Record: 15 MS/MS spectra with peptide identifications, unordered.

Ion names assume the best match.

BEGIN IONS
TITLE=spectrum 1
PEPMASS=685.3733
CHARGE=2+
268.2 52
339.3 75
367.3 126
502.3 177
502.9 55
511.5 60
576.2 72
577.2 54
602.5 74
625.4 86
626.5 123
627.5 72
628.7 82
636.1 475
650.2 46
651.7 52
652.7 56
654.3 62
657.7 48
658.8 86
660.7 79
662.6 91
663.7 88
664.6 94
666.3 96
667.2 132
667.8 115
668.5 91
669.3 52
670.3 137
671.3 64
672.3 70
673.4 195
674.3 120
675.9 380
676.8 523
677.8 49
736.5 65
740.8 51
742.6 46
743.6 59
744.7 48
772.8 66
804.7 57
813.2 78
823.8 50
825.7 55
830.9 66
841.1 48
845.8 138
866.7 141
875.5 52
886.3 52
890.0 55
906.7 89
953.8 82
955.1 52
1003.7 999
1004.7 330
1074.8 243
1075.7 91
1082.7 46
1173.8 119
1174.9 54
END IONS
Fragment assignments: 367.3 -> b4, 636.1 -> y12^2, 676.8 -> parent-18^2, 906.7 -> y8, 1003.7 -> y9, 1004.7 -> y9 M+1, 1074.8 -> y10, 1075.7 -> y10 M+1, 1173.8 -> y11, 1174.9 -> y11 M+1
Possible identities:
1. VPVAPPSTMTIEK (prob. 0.90)
Mods: none; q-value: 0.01; Stretches of unproven order: P6-K13

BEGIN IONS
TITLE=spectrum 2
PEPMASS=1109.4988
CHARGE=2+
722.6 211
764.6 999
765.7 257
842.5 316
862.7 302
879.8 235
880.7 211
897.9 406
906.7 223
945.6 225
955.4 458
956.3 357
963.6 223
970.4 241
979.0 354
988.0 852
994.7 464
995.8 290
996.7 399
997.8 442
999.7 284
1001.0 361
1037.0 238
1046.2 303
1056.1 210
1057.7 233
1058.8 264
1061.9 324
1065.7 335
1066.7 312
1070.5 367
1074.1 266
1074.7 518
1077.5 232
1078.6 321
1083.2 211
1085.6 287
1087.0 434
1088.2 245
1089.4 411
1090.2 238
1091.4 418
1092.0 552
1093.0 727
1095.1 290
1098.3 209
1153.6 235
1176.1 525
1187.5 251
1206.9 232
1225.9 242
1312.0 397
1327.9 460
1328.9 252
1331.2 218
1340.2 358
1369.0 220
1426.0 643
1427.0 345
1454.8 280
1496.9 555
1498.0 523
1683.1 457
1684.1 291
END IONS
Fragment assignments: 722.6 -> b5, 764.6 -> y6, 765.7 -> y6 M+1, 879.8 -> y7, 994.7 -> y8 or b8, 1454.8 -> b12, 1496.9 -> y13, 1498.0 -> y13 M+1, 1683.1 -> y14, 1684.1 -> y14 M+1
Possible identities:
1. LMYQWANSDDDDSRLNFK (prob. 0.90)
Mods: none; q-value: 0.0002; Stretches of unproven order: L1-Q4, A6-D11, S13-K18

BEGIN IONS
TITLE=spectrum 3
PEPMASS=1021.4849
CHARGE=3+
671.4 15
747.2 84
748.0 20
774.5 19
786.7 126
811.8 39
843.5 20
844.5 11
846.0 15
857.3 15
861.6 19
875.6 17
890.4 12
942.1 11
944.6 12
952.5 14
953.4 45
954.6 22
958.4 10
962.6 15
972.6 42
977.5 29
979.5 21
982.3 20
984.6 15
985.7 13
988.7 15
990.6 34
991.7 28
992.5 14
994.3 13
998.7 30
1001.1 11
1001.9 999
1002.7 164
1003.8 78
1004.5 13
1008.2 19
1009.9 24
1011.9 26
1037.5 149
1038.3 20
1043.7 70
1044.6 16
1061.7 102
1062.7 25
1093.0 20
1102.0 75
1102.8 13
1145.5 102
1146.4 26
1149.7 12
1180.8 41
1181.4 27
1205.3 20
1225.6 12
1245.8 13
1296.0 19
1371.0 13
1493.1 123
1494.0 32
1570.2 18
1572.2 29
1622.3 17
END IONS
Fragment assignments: 990.6 -> b9, 1001.9 -> y21^2, 1037.5 -> y22^2, 1061.7 -> b10, 1062.7 -> b10 M+1, 1145.5 -> y24^2, 1180.8 -> y25^2
Possible identities:
1. EVEDTEASEAPPADPASAAIEGGEAPAPQKK (prob. 0.90)
Mods: none; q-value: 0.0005; Stretches of unproven order: E1-E6, S8-E9, P11-K31

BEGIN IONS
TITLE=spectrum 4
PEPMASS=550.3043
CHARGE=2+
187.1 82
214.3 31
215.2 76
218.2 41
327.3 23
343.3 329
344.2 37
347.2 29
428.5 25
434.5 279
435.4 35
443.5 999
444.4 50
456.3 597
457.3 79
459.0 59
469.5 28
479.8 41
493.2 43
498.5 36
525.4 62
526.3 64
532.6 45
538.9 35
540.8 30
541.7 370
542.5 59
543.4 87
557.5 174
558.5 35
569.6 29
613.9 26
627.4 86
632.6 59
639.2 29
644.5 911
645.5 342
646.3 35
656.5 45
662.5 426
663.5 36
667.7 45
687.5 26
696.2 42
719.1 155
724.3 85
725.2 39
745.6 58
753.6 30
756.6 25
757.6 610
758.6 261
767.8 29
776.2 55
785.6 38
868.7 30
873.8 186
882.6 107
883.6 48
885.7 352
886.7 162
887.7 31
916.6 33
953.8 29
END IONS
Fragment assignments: 187.1 -> a2, 215.2 -> b2, 218.2 -> y2, 343.3 -> b3, 428.5 -> a4, 434.5 -> y8-18^2, 443.5 -> y8^2, 456.3 -> b4, 457.3 -> b4 M+1, 525.4 -> b5-18, 526.3 -> b5-17, 541.7 -> parent-18^2, 543.4 -> b5, 557.5 -> y5, 558.5 -> y5 M+1, 627.4 -> y6-17, 644.5 -> y6, 645.5 -> y6 M+1, 753.6 -> b7, 757.6 -> y7, 758.6 -> y7 M+1, 868.7 -> y8-17, 882.6 -> b8, 883.6 -> b8 M+1, 885.7 -> y8, 886.7 -> y8 M+1, 953.8 -> b9
Possible identities:
1. DVQLSPLEAK (prob. 0.99)
Mods: none; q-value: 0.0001; Stretches of unproven order: D1-V2, P6-L7

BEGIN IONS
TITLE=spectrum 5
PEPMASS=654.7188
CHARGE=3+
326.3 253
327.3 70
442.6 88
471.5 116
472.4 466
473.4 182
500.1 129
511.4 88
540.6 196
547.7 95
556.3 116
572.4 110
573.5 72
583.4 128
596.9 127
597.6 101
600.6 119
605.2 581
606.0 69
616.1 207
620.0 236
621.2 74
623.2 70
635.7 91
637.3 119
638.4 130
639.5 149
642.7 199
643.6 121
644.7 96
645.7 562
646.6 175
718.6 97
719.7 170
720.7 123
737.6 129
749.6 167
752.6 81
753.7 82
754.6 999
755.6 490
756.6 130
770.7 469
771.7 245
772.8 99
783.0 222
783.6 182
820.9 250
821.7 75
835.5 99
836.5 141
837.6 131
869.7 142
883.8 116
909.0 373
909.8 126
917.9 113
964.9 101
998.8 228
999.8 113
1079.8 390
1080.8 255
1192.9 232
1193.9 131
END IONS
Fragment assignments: 442.6 -> y8^2, 472.4 -> y4, 473.4 -> y4 M+1, 500.1 -> y9^2, 540.6 -> b5 or b10^2, 600.6 -> y5, 605.2 -> y11^2, 754.6 -> b7, 755.6 -> b7 M+1, 770.7 -> y7, 771.7 -> y7 M+1, 883.8 -> y8, 909.0 -> b17^2, 964.9 -> b9, 998.8 -> y9, 999.8 -> y9 M+1, 1079.8 -> b10, 1080.8 -> b10 M+1, 1192.9 -> b11, 1193.9 -> b11 M+1
Possible identities:
1. RINGVDVPLDIIGKPLDK (prob. 0.99)
Mods: none; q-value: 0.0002; Stretches of unproven order: R1-V7, P8-L9, I12-G13, P15-D17

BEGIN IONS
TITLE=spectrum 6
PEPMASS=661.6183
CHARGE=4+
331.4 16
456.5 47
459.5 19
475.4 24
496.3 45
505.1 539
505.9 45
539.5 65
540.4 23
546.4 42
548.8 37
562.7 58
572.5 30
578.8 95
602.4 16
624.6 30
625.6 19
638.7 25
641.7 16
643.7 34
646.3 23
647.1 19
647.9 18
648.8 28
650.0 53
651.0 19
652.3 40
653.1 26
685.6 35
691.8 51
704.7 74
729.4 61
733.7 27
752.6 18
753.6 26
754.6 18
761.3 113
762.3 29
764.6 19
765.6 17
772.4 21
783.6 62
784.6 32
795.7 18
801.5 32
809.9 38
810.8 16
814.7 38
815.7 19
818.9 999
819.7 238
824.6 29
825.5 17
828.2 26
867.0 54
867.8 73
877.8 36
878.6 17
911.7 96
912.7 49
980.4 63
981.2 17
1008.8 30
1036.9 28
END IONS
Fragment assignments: 505.1 -> y9^2, 578.8 -> b16^3, 761.3 -> b14^2, 818.9 -> b15^2, 867.0 -> b16^2, 911.7 -> y8, 912.7 -> y8 M+1
Possible identities:
1. AVQKPIYNHVSGLLDPPELIQSPK (prob. 0.90)
Mods: none; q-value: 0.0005; Stretches of unproven order: A1-L14, P17-K24

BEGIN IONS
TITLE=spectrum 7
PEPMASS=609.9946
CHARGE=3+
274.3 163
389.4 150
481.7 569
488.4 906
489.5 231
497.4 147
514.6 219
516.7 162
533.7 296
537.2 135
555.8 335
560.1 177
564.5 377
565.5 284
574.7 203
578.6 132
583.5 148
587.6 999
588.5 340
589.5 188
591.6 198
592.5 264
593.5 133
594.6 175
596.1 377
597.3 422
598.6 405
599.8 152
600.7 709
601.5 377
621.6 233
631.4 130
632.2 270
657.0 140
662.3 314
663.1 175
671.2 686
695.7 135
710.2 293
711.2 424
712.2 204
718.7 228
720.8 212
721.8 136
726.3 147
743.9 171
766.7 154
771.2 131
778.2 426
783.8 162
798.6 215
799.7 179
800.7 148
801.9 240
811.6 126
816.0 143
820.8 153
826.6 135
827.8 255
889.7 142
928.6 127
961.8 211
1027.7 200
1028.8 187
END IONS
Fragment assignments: 274.3 -> y2, 389.4 -> y3, 488.4 -> y4, 489.5 -> y4 M+1, 497.4 -> b5, 555.8 -> b11^2, 587.6 -> y5, 588.5 -> y5 M+1, 592.5 -> b6-18, 593.5 -> b6-18 M+1, 621.6 -> b12^2, 671.2 -> b13^2, 718.7 -> y6, 720.8 -> b14^2, 778.2 -> b15^2, 826.6 -> b8, 827.8 -> b16^2, 889.7 -> y8
Possible identities:
1. KDGPVITDLGNMVVDVR (prob. 0.99)
Mods: none; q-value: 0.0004; Stretches of unproven order: K1-V5, I6-D8, G10-N11

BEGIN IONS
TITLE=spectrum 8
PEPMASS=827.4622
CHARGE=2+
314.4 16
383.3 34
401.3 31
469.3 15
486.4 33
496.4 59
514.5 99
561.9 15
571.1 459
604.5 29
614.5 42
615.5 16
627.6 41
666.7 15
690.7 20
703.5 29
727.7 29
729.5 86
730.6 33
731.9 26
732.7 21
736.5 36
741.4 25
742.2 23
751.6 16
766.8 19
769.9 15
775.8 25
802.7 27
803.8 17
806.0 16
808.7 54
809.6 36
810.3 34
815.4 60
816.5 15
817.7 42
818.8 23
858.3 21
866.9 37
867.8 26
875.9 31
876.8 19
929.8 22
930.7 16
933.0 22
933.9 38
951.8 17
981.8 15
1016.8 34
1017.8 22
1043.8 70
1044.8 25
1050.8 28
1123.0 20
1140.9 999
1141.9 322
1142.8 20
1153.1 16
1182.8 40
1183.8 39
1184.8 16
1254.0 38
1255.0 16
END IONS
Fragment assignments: 383.3 -> b4-18, 401.3 -> b4, 486.4 -> a5, 496.4 -> b5-18, 514.5 -> b5, 571.1 -> y12^2, 604.5 -> y6, 627.6 -> y13^2, 703.5 -> y7, 727.7 -> y15^2, 802.7 -> y8, 803.8 -> y8 M+1, 929.8 -> y10-17, 930.7 -> y10-17 M+1, 1043.8 -> y11, 1044.8 -> y11 M+1, 1050.8 -> b11, 1140.9 -> y12, 1141.9 -> y12 M+1, 1254.0 -> y13, 1255.0 -> y13 M+1
Possible identities:
1. SLAELPPGSVVGTASLR (prob. 0.90)
Mods: none; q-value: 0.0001; Stretches of unproven order: S1-L2, A3-E4, P7-S9, G12-R17

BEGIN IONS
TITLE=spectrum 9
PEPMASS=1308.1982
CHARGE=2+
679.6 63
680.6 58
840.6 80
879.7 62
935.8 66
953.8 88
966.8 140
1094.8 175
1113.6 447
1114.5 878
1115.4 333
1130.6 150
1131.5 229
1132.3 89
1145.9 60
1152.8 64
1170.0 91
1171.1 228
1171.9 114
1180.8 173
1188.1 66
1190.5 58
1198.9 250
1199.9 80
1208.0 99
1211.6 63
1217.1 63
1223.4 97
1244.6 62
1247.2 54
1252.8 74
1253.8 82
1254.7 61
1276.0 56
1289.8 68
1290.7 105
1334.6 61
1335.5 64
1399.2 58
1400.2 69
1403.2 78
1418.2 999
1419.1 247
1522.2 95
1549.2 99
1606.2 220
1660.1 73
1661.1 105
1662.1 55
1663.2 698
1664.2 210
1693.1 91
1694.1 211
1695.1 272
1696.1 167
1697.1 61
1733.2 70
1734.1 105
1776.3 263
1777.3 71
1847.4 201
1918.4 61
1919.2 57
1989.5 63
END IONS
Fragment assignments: 679.6 -> y5, 840.6 -> b11, 879.7 -> y7, 935.8 -> b12-18, 953.8 -> b12, 966.8 -> y8, 1094.8 -> y9, 1180.8 -> b15-18, 1198.9 -> b15, 1199.9 -> b15 M+1, 1208.0 -> y10, 1223.4 -> y25^2, 1400.2 -> y12-18, 1418.2 -> y12, 1419.1 -> y12 M+1, 1522.2 -> b18, 1549.2 -> y13, 1606.2 -> y14, 1663.2 -> y15, 1664.2 -> y15 M+1, 1776.3 -> y16, 1777.3 -> y16 M+1, 1847.4 -> y17, 1918.4 -> y18, 1989.5 -> y19
Possible identities:
1. AVGGGGLDAAALGGMPLLQSTVYEVLR (prob. 0.99)
Mods: none; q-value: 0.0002; Stretches of unproven order: A1-V2, G3-D8, P16-L17, T21-V22, Y23-R27

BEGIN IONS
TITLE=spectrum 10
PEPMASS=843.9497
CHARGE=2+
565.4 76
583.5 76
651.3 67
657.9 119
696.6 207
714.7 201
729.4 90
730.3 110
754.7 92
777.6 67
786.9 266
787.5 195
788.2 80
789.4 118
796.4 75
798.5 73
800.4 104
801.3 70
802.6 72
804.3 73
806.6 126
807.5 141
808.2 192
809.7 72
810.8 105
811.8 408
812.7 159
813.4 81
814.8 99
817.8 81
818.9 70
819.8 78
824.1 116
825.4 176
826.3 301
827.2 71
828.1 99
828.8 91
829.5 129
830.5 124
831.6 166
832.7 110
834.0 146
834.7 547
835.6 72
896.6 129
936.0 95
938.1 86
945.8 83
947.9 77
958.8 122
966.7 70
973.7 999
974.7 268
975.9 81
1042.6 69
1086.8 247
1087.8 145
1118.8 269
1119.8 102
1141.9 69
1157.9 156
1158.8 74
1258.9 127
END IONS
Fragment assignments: 583.5 -> b6-18, 696.6 -> b7-18, 714.7 -> b7, 730.3 -> y14^2, 811.8 -> b8, 812.7 -> b8 M+1, 834.7 -> parent-18^2, 973.7 -> y9, 974.7 -> y9 M+1, 1086.8 -> y10, 1087.8 -> y10 M+1, 1157.9 -> y11, 1158.8 -> y11 M+1, 1258.9 -> y12
Possible identities:
1. EVSLTALPLEASTAER (prob. 0.90)
Mods: none; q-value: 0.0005; Stretches of unproven order: E1-V2, S3-L4, L9-R16

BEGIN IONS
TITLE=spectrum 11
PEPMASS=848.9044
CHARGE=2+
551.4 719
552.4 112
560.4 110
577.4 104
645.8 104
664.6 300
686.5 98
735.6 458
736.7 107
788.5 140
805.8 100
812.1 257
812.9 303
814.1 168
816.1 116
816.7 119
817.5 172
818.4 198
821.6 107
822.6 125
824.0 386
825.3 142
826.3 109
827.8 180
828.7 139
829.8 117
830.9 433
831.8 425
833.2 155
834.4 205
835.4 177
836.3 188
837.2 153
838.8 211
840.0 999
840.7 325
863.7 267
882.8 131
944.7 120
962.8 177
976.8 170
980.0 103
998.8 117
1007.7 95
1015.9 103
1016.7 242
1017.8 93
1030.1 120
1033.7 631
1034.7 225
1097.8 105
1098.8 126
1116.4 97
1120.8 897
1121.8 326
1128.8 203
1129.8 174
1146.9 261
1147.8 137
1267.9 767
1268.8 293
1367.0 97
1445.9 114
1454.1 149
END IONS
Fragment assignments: 551.4 -> y5, 552.4 -> y5 M+1, 560.4 -> b5-17, 577.4 -> b5, 664.6 -> y6 or b6, 735.6 -> y7, 736.7 -> y7 M+1, 816.7 -> b8-18, 840.0 -> parent-18^2, 863.7 -> y8, 944.7 -> b9-18, 962.8 -> b9, 976.8 -> y9, 1016.7 -> b10-17 or y10-17, 1033.7 -> y10, 1034.7 -> y10 M+1, 1120.8 -> y11, 1121.8 -> y11 M+1, 1128.8 -> b11-18, 1129.8 -> b11-18 M+1, 1146.9 -> b11, 1147.8 -> b11 M+1, 1267.9 -> y12, 1268.8 -> y12 M+1, 1367.0 -> y13, 1445.9 -> b14-18, 1454.1 -> y14
Possible identities:
1. QDSVFSGLQAISDDSK (prob. 0.99)
Mods: none; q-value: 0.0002; Stretches of unproven order: Q1-D2, A10-I11, S12-K16

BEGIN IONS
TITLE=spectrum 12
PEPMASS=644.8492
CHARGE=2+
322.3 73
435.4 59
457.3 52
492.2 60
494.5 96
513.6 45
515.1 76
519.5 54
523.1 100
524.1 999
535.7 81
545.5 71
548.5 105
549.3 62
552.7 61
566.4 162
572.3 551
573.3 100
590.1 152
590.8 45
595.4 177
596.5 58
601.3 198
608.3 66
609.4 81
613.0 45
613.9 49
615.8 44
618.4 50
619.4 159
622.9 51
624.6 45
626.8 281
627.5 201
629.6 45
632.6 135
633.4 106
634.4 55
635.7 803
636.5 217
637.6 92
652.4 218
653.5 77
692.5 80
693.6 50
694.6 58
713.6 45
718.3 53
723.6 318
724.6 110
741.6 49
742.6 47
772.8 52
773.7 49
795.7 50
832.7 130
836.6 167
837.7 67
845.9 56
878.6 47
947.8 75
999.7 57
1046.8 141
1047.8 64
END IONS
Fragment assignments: 435.4 -> b4-18, 494.5 -> y4, 524.1 -> y10^2, 548.5 -> b5-18, 566.4 -> b5, 595.4 -> y5, 596.5 -> y5 M+1, 619.4 -> b6-18, 635.7 -> parent-18^2, 652.4 -> y6, 653.5 -> y6 M+1, 694.6 -> b7, 723.6 -> y7, 724.6 -> y7 M+1, 795.7 -> b8, 836.6 -> y8, 837.7 -> y8 M+1, 1046.8 -> y10, 1047.8 -> y10 M+1
Possible identities:
1. ELPIIAGTGDFR (prob. 0.99)
Mods: none; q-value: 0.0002; Stretches of unproven order: E1-L2, P3-I4, G9-R12

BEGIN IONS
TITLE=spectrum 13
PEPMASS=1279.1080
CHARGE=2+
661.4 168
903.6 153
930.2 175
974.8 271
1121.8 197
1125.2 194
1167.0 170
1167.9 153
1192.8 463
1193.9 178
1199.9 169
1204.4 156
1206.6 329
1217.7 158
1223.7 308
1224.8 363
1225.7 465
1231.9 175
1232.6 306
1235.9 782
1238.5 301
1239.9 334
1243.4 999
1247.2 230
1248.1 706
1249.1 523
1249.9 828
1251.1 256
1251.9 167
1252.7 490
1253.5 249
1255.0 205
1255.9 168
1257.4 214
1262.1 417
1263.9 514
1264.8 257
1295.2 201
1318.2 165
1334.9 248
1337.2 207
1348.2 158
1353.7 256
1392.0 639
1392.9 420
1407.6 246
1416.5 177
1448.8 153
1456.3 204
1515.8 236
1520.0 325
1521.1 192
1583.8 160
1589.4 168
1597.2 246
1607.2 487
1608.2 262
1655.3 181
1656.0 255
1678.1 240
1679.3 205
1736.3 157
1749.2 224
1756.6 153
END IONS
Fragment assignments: 903.6 -> y7, 974.8 -> y8, 1121.8 -> y9, 1192.8 -> y10, 1193.9 -> y10 M+1, 1223.7 -> b13, 1263.9 -> y11, 1264.8 -> y11 M+1, 1334.9 -> y12, 1392.0 -> y13, 1392.9 -> y13 M+1, 1520.0 -> y15, 1521.1 -> y15 M+1, 1607.2 -> y16, 1608.2 -> y16 M+1, 1678.1 -> y17, 1679.3 -> y17 M+1, 1749.2 -> y18
Possible identities:
1. MVVSTYQAASGAGAAAM(+15.99)AELEQQTR (prob. 0.99)
Mods: oxidation on M17; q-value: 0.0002; Stretches of unproven order: M1-Q7, G11-A12, E19-R25

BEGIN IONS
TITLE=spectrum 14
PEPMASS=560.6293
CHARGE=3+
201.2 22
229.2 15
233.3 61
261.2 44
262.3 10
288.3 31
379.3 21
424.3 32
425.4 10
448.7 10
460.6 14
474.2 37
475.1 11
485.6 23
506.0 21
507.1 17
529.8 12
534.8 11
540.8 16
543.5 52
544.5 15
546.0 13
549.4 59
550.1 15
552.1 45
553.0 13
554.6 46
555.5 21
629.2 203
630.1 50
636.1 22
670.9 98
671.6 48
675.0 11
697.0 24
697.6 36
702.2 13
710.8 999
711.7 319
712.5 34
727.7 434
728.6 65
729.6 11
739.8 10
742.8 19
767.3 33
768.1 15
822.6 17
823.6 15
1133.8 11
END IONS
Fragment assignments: 233.3 -> a2, 261.2 -> b2, 288.3 -> y2, 424.3 -> b3, 425.4 -> b3 M+1, 474.2 -> y11^3, 629.2 -> y10^2, 697.0 -> b11^2, 710.8 -> y11^2
Possible identities:
1. FLYFVNWLHGDLR (prob. 0.99)
Mods: none; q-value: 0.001; Stretches of unproven order: F1-L2, F4-D11, L12-R13

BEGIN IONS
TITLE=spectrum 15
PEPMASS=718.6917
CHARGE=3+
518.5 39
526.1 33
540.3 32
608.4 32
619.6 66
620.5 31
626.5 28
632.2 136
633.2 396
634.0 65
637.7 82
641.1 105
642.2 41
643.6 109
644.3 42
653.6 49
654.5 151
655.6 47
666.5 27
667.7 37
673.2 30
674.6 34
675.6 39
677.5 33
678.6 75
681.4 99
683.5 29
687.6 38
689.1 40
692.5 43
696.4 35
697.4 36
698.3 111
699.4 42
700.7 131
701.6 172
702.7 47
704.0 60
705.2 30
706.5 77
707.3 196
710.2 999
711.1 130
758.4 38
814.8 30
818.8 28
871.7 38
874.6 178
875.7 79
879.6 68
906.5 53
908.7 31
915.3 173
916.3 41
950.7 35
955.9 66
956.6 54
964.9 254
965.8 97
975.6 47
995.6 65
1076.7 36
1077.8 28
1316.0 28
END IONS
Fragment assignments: 632.2 -> b11-18^2 or b11-17^2, 641.1 -> b11^2, 643.6 -> y17^3, 874.6 -> y8, 875.7 -> y8 M+1, 915.3 -> y16^2, 964.9 -> y17^2, 1076.7 -> y10, 1077.8 -> y10 M+1
Possible identities:
1. IIVSNHNYHTTPSSEEIGR (prob. 0.90)
Mods: none; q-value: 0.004; Stretches of unproven order: S4-H9, P12-R19

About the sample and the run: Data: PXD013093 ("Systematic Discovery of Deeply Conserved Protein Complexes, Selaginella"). The analysed material came from Selaginella moellendorffii. The sample was digested using trypsin. Mass spectrometer used: Orbitrap Fusion Lumos. MS2 resolution: low (0.5 m/z tolerance).